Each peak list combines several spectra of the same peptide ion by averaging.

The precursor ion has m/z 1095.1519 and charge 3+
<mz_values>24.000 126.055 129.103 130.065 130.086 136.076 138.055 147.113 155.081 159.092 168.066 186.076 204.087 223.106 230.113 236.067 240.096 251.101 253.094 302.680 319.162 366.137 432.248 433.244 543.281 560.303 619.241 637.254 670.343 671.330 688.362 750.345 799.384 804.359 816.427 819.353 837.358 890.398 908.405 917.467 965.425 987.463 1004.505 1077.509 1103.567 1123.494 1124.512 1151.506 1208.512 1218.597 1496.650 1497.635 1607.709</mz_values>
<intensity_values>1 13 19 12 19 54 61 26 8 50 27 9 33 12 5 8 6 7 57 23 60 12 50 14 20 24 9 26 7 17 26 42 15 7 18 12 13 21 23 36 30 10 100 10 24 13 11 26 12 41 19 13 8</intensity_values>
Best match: DHPGTEISAGWGSNSYQN[+0.9840]YDVSTQQQLGDK (confidence 55%); else DHPGTEISAGWGSN[+0.9840]SYQNYDVSTQQQLGDK (confidence 45%)
The peaks do not settle the modification site.
Peaks accounted for (best match):
129.103: y1-H2O
130.086: y1-NH3
136.076: immonium Y
147.113: y1
155.081: int(PG)
159.092: immonium W
204.087: b4 2+
223.106: int(SY-CO)
230.113: int(TQ)
251.101: int(SY)
253.094: b2
319.162: y3
432.248: y4
433.244: y4 isotope
543.281: y5-NH3
560.303: y5
619.241: b6-H2O
637.254: b6
670.343: y6-H2O
671.330: y6-NH3
688.362: y6
750.345: b7
799.384: y7-NH3
804.359: y14-NH3 2+
816.427: y7
819.353: b8-H2O
837.358: b8
890.398: b9-H2O
908.405: b9
917.467: y8
965.425: b10
987.463: y9-NH3
1004.505: y9
1103.567: y10
1151.506: b11
1208.512: b12
1218.597: y11
1496.650: b15
1497.635: b15 isotope
1607.709: y14-NH3

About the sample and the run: The analysed material came from Escherichia coli. These are HCD spectra.